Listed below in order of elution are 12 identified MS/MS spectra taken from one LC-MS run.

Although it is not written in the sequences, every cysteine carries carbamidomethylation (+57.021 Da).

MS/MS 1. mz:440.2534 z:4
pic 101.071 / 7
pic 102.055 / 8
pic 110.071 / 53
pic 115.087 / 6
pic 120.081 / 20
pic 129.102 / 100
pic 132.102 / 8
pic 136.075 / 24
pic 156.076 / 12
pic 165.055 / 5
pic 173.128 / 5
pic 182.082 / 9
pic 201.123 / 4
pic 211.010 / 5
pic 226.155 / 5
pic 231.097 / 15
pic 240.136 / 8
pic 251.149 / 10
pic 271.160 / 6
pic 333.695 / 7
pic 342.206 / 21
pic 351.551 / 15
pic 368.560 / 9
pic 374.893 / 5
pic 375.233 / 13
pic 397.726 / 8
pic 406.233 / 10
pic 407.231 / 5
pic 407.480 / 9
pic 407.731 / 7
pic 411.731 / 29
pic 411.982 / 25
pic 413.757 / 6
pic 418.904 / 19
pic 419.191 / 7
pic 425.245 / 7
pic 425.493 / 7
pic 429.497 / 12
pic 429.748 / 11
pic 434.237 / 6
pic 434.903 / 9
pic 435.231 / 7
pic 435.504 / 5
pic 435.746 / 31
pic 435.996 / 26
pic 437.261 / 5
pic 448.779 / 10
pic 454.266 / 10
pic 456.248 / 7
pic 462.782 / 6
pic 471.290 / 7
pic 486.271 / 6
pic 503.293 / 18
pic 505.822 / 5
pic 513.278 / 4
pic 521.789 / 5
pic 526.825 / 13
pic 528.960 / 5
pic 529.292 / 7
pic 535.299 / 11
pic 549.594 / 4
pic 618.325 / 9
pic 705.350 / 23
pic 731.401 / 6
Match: RRRVDQLKSDQSRL with an M+1 precursor (prob. 0.99)
Order not fixed by the main ion series: R1-D5, S12-R13
Ion assignments:
101.071	immonium Q
132.102	y1
226.155	b3-H2O++
271.160	b6+++
333.695	b5-NH3++
342.206	b5++
351.551	b8+++
375.233	y3
397.726	b6-NH3++
406.233	b6++
418.904	b10+++
435.504	prec-H2O++++
435.746	prec-NH3++++
435.996	prec-NH3++++ 13C
454.266	b7-NH3++
456.248	int VDQL
462.782	b7++
486.271	y4-NH3
503.293	y4
526.825	b8++
529.292	y9-NH3++
618.325	y5
705.350	y6

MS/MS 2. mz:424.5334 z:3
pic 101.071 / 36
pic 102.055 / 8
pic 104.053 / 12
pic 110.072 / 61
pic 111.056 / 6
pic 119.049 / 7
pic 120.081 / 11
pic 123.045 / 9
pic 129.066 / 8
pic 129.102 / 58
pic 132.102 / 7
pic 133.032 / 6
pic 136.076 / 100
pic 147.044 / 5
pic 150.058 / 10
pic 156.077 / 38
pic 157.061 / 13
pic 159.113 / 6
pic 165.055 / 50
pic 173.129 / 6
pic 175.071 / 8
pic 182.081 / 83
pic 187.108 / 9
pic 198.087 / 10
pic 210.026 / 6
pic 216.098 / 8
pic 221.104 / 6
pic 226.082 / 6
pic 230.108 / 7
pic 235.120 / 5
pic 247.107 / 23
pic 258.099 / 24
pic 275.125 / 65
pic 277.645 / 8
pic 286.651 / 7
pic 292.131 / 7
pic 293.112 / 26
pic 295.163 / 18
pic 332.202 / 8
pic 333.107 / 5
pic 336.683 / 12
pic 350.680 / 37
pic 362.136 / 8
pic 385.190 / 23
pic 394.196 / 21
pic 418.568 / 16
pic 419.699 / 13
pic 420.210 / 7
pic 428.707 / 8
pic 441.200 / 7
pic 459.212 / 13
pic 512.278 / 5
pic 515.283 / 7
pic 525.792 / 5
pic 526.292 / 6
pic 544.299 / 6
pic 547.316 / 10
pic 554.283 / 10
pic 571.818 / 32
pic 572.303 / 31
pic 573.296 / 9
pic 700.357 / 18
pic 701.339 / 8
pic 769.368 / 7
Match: HHPSLQSSSQY with an M+1 precursor (prob. 0.99)
Order not fixed by the main ion series: P3-S4, S8-Q10
Ion assignments:
101.071	immonium Q
110.072	immonium H
136.076	immonium Y
157.061	int SS-H2O
175.071	int SS
182.081	y1
198.087	int QS-H2O
216.098	int QS
221.104	b4-H2O++
230.108	b4++
235.120	int HP
275.125	b2
277.645	b5-H2O++
286.651	b5++
292.131	y2-H2O
293.112	y2-NH3
350.680	b6++
385.190	b7-H2O++
394.196	b7++
428.707	b8-H2O++
441.200	b4-H2O
459.212	b4
554.283	b5-H2O
700.357	b6
769.368	b7-H2O

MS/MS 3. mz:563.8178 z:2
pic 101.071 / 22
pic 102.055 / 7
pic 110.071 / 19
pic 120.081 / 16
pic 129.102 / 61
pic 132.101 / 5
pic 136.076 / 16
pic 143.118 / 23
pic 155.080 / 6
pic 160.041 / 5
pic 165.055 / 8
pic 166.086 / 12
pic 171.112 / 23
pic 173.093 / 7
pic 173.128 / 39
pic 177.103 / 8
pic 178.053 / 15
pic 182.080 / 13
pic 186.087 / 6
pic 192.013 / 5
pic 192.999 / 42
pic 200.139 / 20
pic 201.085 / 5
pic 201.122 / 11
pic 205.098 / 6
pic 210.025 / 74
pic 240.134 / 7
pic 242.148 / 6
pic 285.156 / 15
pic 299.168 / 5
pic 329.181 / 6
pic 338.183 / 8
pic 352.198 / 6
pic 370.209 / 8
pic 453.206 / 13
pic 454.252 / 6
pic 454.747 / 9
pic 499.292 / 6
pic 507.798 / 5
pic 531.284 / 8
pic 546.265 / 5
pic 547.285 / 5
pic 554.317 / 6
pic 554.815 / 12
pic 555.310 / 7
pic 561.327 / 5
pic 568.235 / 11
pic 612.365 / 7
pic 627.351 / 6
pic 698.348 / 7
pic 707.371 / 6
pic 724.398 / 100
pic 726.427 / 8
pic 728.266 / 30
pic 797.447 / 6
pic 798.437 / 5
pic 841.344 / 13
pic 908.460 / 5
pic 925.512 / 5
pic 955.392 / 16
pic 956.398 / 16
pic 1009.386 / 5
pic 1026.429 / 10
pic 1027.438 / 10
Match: SLQAVEKHTL with an M+1 precursor (prob. 0.85)
Order not fixed by the main ion series: S1-L2, E6-K7, H8-T9
Ion assignments:
101.071	immonium Q
102.055	immonium E
110.071	immonium H
132.101	y1
173.128	a2
201.122	b2
329.181	b3
352.198	y3-H2O
370.209	y3
454.252	y8-H2O++
454.747	y8-NH3++
499.292	b5
554.317	prec-H2O++
554.815	prec-H2O++ 13C
627.351	y5
726.427	y6
797.447	y7
925.512	y8

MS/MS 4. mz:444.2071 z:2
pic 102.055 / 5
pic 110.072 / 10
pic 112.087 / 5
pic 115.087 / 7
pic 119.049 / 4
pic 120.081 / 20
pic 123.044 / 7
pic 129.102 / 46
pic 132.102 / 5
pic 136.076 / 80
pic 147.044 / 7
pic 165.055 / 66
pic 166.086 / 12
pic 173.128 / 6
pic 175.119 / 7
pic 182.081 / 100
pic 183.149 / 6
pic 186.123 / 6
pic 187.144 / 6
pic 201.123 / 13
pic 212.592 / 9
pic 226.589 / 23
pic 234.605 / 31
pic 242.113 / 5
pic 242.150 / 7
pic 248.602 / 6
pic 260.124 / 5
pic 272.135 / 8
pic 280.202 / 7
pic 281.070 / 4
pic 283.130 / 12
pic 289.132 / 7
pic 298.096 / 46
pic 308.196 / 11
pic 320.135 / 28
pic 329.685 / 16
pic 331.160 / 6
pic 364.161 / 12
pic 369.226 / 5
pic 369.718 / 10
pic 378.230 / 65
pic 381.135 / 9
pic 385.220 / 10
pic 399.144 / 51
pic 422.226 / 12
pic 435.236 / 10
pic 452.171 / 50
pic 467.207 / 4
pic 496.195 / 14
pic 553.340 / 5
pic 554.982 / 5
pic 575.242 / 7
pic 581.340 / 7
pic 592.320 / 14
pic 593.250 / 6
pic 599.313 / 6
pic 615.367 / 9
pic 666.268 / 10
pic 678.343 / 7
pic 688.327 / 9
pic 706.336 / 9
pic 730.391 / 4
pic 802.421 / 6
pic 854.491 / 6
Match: CHTPPLY (prob. 0.99)
Order not fixed by the main ion series: C1-H2
Ion assignments:
110.072	immonium H
136.076	immonium Y
182.081	y1
248.602	b4++
298.096	b2
308.196	int PPL
381.135	b3-H2O
399.144	b3
496.195	b4
575.242	b5-H2O
593.250	b5
678.343	a6
688.327	b6-H2O
706.336	b6

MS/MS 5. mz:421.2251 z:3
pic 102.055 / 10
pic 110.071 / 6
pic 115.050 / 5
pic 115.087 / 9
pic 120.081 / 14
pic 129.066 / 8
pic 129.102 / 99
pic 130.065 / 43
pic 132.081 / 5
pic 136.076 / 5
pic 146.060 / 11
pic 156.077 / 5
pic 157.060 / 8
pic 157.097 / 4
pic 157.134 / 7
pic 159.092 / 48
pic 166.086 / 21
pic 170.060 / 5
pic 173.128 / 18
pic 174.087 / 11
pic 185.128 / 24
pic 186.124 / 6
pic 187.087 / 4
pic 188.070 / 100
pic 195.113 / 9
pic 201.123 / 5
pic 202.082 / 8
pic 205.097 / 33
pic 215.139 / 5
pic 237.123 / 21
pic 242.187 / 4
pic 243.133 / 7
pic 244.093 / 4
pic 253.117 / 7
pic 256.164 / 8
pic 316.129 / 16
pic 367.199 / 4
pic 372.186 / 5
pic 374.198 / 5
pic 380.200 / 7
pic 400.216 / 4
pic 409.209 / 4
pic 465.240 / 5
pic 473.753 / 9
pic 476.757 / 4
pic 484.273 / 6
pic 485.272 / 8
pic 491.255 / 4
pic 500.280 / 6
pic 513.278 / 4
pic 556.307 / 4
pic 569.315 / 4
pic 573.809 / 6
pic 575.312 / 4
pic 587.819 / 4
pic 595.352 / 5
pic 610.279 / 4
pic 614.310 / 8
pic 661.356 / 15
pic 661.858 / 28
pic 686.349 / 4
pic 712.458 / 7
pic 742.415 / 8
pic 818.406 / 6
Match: NSIKNEKLEW with an M+1 precursor (prob. 0.98)
Order not fixed by the main ion series: N5-E6, K7-E9
Ion assignments:
102.055	immonium E
159.092	immonium W
174.087	a2
187.087	y1-H2O
202.082	b2
205.097	y1
316.129	y2-H2O
465.240	y7-NH3++
473.753	y7++
573.809	y9++
575.312	y4
686.349	b6
818.406	y6

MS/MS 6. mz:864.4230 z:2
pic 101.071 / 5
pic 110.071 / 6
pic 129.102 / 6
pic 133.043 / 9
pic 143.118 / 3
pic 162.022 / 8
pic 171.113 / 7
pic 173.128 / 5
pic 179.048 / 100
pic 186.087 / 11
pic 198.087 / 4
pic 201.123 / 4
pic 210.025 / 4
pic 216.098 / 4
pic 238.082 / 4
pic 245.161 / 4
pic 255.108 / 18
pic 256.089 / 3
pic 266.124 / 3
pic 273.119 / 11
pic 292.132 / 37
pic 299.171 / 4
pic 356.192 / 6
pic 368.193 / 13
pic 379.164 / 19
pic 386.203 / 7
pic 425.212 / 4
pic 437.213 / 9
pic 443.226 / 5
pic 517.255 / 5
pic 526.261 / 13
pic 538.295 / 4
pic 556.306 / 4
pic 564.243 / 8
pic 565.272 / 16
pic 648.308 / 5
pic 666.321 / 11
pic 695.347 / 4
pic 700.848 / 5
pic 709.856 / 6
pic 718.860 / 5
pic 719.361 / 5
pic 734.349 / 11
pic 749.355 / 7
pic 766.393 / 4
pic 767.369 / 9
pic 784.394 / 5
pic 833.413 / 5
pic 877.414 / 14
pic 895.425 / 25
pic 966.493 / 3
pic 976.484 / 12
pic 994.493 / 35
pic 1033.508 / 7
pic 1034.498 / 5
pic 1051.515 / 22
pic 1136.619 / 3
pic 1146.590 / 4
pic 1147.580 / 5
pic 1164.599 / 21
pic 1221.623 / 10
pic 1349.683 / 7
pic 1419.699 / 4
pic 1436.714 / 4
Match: EAVHQTTQVGLGQSLC (prob. 0.99)
Order not fixed by the main ion series: E1-H4
Ion assignments:
101.071	immonium Q
110.071	immonium H
133.043	immonium C(cam)
143.118	int AV-CO
171.113	int AV
173.128	int SL-CO
179.048	y1
186.087	int GQ
198.087	int QS-H2O
201.123	int SL
216.098	int QS
255.108	int GQS-H2O
266.124	int HQ
273.119	int GQS
292.132	y2
299.171	int LGQ
356.192	int GLGQ
379.164	y3
386.203	int TQVG
437.213	b4
517.255	b10-H2O++
526.261	b10++
564.243	y5
565.272	b5
648.308	b6-H2O
666.321	b6
709.856	b14-H2O++
718.860	b14++
719.361	b14++ 13C
734.349	y7
749.355	b7-H2O
766.393	b15-H2O++
767.369	b7
833.413	y8
877.414	b8-H2O
895.425	b8
966.493	a9
976.484	b9-H2O
994.493	b9
1033.508	b10-H2O
1051.515	b10
1146.590	b11-H2O
1147.580	b11-NH3
1164.599	b11
1221.623	b12
1349.683	b13
1436.714	b14

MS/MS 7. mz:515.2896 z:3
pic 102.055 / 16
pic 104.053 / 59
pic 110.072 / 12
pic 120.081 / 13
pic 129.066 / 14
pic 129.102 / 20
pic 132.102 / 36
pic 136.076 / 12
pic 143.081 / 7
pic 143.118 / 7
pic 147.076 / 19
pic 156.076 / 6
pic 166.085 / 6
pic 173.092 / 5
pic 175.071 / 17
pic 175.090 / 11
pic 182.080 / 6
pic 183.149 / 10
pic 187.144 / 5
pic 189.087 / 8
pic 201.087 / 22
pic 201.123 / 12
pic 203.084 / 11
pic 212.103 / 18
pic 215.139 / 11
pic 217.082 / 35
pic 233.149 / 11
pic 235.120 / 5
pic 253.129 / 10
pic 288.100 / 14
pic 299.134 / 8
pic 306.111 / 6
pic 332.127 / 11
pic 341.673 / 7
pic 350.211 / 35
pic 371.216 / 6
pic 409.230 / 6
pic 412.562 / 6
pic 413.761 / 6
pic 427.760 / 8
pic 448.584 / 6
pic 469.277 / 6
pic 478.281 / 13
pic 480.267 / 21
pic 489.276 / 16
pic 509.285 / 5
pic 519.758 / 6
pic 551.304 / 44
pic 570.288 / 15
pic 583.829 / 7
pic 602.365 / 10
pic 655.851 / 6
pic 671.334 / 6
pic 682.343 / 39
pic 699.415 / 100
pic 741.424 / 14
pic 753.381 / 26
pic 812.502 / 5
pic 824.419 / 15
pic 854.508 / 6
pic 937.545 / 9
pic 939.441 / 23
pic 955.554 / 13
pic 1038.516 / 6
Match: VKRDLELTPNSGTL with an M+1 precursor (prob. 0.90)
Order not fixed by the main ion series: V1-E6, P9-N10, S11-G12
Ion assignments:
102.055	immonium E
132.102	y1
215.139	y2-H2O
233.149	y2
371.216	b6++
427.760	b7++
469.277	b8-H2O++
478.281	b8++
570.288	y6-H2O
583.829	b10++
655.851	b12++
671.334	y7-H2O
741.424	b6
854.508	b7
937.545	b8-H2O
955.554	b8

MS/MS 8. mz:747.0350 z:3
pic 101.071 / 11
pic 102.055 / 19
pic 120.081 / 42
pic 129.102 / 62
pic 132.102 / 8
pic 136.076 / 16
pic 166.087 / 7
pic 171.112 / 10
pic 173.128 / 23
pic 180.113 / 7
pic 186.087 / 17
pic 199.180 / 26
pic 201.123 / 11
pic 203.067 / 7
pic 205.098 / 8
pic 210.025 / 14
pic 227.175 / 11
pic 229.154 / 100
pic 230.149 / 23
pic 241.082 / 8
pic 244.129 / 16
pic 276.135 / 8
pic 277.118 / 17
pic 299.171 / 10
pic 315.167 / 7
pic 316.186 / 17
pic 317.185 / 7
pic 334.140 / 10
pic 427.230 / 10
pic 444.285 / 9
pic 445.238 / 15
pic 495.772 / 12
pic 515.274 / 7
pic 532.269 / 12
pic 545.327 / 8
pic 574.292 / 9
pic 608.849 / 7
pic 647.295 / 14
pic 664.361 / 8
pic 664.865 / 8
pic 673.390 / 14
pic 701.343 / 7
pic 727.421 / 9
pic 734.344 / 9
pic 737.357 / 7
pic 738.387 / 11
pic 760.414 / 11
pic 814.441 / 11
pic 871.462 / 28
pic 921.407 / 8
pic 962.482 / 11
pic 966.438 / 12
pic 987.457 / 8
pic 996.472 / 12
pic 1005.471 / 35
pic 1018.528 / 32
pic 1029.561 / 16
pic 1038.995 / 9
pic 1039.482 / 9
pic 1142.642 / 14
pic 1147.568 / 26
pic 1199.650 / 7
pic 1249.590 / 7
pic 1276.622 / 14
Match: LLERTNSGFEESDSGATKSPL with an M+1 precursor (prob. 0.99)
Order not fixed by the main ion series: E3-N6, S12-D13, G15-A16
Ion assignments:
102.055	immonium E
120.081	immonium F
132.102	y1
199.180	a2
203.067	int SD
205.098	int GF
227.175	b2
229.154	y2
230.149	int TK
277.118	int FE
299.171	int TKS-H2O
316.186	y3
317.185	int TKS
334.140	int GFE
427.230	b8-H2O++
444.285	y4
545.327	y5
574.292	b10++
673.390	y7
727.421	b6
760.414	y8
814.441	b7
871.462	b8
962.482	y10
996.472	b19-H2O++
1005.471	b19++
1018.528	b9
1147.568	b10
1276.622	b11

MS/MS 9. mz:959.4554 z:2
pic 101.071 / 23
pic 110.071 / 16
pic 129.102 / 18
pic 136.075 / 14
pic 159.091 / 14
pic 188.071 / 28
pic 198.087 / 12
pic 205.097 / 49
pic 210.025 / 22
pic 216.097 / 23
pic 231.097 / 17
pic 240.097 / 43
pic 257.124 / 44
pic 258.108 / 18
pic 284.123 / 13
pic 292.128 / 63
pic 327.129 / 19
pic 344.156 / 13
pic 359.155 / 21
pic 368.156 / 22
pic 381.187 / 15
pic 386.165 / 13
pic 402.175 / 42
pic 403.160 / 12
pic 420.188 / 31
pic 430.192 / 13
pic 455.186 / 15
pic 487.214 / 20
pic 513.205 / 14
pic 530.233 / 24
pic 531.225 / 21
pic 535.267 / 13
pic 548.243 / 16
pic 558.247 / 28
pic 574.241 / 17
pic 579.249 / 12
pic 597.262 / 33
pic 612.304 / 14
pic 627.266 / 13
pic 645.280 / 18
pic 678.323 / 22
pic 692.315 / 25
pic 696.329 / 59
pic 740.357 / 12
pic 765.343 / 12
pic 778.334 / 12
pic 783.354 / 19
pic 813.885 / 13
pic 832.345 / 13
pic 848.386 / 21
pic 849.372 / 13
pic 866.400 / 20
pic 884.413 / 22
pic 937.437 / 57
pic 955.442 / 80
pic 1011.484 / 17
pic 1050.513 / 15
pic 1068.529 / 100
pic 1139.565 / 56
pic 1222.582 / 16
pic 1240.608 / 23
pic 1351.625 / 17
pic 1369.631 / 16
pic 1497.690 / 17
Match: SVGHSEVSTAIATEQQSW with an M+1 precursor (prob. 0.99)
Order not fixed by the main ion series: S1-H4, S5-E6
Ion assignments:
101.071	immonium Q
110.071	immonium H
159.091	immonium W
198.087	int QS-H2O
205.097	y1
216.097	int QS
231.097	int TE
240.097	int EQ-H2O
257.124	int QQ
258.108	int EQ
292.128	y2
344.156	int QQS
359.155	int TEQ
368.156	int EQQ-H2O
381.187	b4
386.165	int EQQ
402.175	y3-H2O
403.160	y3-NH3
420.188	y3
430.192	int ATEQ
487.214	int TEQQ
530.233	y4-H2O
548.243	y4
579.249	b6-H2O
597.262	b6
678.323	b7-H2O
696.329	b7
740.357	b15-H2O++
765.343	b8-H2O
778.334	y6
783.354	b8
832.345	y7-NH3
848.386	b17-NH3++
849.372	y7
866.400	b9-H2O
884.413	b9
937.437	b10-H2O
955.442	b10
1050.513	b11-H2O
1068.529	b11
1139.565	b12
1240.608	b13

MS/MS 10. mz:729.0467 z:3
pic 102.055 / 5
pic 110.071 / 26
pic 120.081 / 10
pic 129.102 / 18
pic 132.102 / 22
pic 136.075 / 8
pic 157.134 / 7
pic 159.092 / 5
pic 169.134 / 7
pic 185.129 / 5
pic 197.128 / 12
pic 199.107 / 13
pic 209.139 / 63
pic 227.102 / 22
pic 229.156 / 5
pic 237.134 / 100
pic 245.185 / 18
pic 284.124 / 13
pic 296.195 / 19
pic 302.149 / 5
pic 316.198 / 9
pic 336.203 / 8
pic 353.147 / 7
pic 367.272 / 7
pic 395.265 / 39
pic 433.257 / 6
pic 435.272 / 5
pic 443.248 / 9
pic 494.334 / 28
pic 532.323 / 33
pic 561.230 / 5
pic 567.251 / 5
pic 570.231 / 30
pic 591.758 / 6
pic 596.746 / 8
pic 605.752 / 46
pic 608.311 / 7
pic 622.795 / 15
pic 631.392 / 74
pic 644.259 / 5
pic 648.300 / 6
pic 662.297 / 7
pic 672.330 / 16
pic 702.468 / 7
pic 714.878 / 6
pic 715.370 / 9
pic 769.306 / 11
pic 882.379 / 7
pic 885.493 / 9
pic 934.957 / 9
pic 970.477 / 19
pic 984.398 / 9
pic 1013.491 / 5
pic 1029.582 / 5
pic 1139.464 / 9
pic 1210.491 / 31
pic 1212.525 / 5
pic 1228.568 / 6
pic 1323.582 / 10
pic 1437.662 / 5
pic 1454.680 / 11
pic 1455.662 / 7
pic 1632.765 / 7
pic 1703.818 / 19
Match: HVPVVVVPEGSASDTHEQAIL with an M+1 precursor (prob. 0.99)
Order not fixed by the main ion series: H1-V2, P3-V4, P8-E9, G10-A12, S13-Q18
Ion assignments:
102.055	immonium E
110.071	immonium H
132.102	y1
157.134	int AI-CO
169.134	int VP-CO
185.129	int AI
197.128	int VP
199.107	int PE-CO
209.139	a2
227.102	int PE
237.134	b2
245.185	y2
284.124	int PEG
296.195	int VPV
316.198	b6++
395.265	int VPVV
433.257	b4
494.334	int PVVVV
532.323	b5
631.392	b6
934.957	b18++
970.477	b19++
1013.491	y9
1228.568	y12
1454.680	y14

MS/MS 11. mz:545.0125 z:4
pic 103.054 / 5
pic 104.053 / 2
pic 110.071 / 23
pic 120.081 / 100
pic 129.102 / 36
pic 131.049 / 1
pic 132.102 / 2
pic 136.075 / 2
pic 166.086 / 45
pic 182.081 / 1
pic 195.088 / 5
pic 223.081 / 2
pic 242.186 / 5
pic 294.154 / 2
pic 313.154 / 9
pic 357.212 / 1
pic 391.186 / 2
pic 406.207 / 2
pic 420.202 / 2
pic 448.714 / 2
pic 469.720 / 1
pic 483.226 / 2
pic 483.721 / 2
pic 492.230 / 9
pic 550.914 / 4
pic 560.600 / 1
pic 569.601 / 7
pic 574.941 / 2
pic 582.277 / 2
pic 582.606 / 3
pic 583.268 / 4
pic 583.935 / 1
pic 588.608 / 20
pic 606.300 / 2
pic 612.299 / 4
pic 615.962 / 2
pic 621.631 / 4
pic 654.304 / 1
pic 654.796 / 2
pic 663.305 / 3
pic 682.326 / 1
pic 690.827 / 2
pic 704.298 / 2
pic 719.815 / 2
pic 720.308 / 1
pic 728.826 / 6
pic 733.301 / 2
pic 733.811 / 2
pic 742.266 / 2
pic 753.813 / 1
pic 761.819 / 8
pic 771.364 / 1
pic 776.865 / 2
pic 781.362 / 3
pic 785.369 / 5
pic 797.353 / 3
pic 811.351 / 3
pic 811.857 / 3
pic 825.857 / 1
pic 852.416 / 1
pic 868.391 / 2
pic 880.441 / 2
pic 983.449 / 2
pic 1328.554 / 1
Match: LKDNSGSHGSPTSGMLHGVFF with an M+2 precursor (prob. 0.99)
Order not fixed by the main ion series: L1-K2, N4-H8, P11-G14
Ion assignments:
104.053	immonium M
110.071	immonium H
120.081	immonium F
166.086	y1
195.088	int HG
242.186	b2
294.154	int HGV
313.154	y2
357.212	b3
420.202	b8++
448.714	b9++
483.226	b10-H2O++
483.721	b10-NH3++
492.230	b10++
569.601	b17+++
582.277	b12-H2O++
588.608	b18+++
606.300	y5
621.631	b19+++
654.304	b14-H2O++
654.796	b14-NH3++
663.305	b14++
719.815	b15-H2O++
720.308	b15-NH3++
728.826	b15++
785.369	b16++
983.449	b10

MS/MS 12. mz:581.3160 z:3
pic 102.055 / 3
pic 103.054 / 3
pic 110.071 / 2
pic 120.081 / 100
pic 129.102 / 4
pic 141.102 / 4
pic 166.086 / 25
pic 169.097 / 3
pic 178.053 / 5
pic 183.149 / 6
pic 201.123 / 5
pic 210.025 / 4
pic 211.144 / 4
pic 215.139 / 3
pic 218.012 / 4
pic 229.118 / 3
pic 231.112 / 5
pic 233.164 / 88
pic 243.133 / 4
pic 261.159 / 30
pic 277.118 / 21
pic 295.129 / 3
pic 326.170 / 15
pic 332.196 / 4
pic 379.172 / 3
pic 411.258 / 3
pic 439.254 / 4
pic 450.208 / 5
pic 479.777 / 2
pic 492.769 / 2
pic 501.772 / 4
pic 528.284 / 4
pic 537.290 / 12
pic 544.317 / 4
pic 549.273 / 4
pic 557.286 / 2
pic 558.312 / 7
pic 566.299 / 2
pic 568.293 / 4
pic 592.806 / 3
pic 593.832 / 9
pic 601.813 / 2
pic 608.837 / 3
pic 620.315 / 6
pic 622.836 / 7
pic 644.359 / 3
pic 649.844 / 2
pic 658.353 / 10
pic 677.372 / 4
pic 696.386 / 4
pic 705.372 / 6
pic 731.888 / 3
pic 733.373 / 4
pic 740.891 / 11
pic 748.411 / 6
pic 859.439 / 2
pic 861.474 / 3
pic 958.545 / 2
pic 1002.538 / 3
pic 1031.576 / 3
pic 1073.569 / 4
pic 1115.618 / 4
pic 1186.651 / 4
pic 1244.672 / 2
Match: FIAPSGHGLKPLDIEF with an M+1 precursor (prob. 0.90)
Order not fixed by the main ion series: F1-I2, P4-H7, G8-L9, P11-I14
Ion assignments:
102.055	immonium E
110.071	immonium H
120.081	immonium F
141.102	int AP-CO
166.086	y1
169.097	int AP
183.149	int PL-CO
201.123	int LD-CO
211.144	int PL
215.139	int IE-CO
229.118	int LD
233.164	a2
243.133	int IE
261.159	b2
277.118	y2-H2O
295.129	y2
326.170	int PLD
332.196	b3
379.172	int PSGH
439.254	int PLDI
568.293	int PLDIE
658.353	b13-H2O++
705.372	y13++
731.888	y14-H2O++
733.373	y6
740.891	y14++
861.474	y7
1031.576	y9

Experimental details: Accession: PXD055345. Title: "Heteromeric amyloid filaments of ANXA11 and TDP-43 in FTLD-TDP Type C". organism=Homo sapiens. Experimental condition: material: prefrontal cortex, sarkosyl-insoluble filament extract; clinical group: FTLD-TDP type C; extract: sarkosyl-insoluble, chymotrypsin digest; fraction: 2. Cleaved with chymotrypsin. Fragment spectra were generated by HCD and measured on Q Exactive Plus.